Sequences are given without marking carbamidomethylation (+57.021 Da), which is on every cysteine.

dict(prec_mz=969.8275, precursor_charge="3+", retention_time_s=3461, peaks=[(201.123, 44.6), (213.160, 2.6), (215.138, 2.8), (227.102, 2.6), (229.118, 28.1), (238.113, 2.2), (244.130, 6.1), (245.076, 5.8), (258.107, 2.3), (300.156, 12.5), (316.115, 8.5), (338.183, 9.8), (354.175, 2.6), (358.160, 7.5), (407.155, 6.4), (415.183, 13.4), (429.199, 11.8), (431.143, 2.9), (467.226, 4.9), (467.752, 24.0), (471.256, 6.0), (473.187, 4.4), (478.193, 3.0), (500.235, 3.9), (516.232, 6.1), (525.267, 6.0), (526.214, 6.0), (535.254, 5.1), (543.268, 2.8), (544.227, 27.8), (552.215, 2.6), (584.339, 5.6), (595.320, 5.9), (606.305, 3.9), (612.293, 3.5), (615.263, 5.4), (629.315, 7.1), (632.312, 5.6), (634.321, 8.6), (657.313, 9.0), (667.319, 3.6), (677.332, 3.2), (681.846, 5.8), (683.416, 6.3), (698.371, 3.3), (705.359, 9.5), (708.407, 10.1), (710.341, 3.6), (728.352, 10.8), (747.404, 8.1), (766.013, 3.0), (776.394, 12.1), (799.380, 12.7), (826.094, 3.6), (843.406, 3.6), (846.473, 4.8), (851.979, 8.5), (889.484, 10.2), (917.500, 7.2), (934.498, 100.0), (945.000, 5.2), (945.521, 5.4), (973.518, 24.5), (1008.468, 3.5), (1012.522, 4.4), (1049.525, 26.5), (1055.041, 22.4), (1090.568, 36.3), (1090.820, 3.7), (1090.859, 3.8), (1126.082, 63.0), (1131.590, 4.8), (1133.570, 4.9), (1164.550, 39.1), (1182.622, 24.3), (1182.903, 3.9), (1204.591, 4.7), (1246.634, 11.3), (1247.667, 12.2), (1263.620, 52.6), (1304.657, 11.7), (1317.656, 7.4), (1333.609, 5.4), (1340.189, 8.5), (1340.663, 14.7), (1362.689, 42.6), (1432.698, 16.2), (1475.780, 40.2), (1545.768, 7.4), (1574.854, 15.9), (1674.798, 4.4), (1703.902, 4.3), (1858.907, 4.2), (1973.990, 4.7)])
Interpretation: DLADELAAYGADKVIVVDDPELKEYR
Estimated confidence: 0.99
PTMs: none
Elemental formula: C129H203N31O45
Intensity explained: 79%
Backbone bonds with an ion: 21 of 25
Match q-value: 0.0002
Peak annotations:
mz,ion
201.123,a2
213.160,internal VI
227.102,internal PE
229.118,b2
244.130,internal DK
245.076,internal DE
300.156,b3
316.115,internal ADE
338.183,y2
358.160,internal DEL
407.155,internal YGAD
415.183,b4
429.199,internal LADE
467.226,y3
467.752,y7++
516.232,a5
525.267,y8++
526.214,b5-H2O
544.227,b5
595.320,y4
629.315,a6
632.312,y10++
657.313,b6
667.319,b13++
681.846,y11++
708.407,y5
710.341,b7-H2O
728.352,b7
799.380,b8
851.979,y14++
934.498,y7
945.000,y16++
973.518,y17++
1049.525,y8
1055.041,y18++
1090.568,y19++
1126.082,y20++
1164.550,y9
1182.622,y21++
1263.620,y10
1304.657,y23++
1333.609,b13
1340.189,y24++
1362.689,y11
1432.698,b14
1475.780,y12
1545.768,b15
1574.854,y13
1858.907,b18
1973.990,b19

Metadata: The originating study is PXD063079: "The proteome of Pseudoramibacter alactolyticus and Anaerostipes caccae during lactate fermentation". The study's record names Anaerostipes caccae and Pseudoramibacter alactolyticus. Conditions of this sample: material: cells; time: mid-exponential phase. Protein cleavage by trypsin. Acquisition: HCD on Q Exactive.